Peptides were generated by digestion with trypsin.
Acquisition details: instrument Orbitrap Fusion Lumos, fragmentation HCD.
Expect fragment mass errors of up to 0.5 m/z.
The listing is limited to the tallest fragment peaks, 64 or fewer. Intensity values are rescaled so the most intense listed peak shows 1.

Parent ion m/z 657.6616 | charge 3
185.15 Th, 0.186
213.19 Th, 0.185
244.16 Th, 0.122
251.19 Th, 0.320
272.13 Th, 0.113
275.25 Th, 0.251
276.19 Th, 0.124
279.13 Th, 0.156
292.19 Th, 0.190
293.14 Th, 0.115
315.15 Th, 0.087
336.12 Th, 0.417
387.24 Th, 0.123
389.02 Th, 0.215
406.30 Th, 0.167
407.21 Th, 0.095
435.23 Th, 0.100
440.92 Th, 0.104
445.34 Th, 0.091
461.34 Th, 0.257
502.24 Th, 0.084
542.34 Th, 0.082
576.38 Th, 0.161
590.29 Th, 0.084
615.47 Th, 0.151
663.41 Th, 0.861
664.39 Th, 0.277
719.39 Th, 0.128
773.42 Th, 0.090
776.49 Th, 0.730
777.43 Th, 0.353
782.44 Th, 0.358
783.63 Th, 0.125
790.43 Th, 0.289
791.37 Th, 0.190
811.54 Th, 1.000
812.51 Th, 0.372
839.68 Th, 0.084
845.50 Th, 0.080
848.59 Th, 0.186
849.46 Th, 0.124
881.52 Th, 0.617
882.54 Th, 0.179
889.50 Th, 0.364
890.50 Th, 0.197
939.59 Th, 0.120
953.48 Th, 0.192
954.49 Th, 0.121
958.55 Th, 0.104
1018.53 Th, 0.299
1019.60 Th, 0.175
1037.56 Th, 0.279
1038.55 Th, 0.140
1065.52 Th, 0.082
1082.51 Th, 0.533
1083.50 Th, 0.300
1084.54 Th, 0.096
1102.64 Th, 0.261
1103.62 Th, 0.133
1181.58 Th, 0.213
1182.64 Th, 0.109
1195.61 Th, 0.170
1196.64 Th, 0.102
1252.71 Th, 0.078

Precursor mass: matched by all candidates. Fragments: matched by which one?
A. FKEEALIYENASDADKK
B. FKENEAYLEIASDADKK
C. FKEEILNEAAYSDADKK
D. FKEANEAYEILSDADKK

Candidate D. Matched fragment ions of the b and y series: 9 for A, 11 for B, 10 for C and 20 for D.

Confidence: 99%
Identified fragments: 275.25: y2 | 387.24: b3-H2O | 445.34: y8++ | 461.34: y4 | 576.38: y5 | 590.29: b5 | 663.41: y6 | 664.39: y6 isotope | 719.39: b6 | 773.42: b7-NH3 | 776.49: y7 | 777.43: y7 isotope | 782.44: b14-H2O++ | 790.43: b7 | 848.59: y15++ | 889.50: y8 | 890.50: y8 isotope | 953.48: b8 | 954.49: b8 isotope | 1018.53: y9 | 1019.60: y9 isotope | 1082.51: b9 | 1083.50: b9 isotope | 1181.58: y10 | 1182.64: y10 isotope | 1195.61: b10 | 1196.64: b10 isotope | 1252.71: y11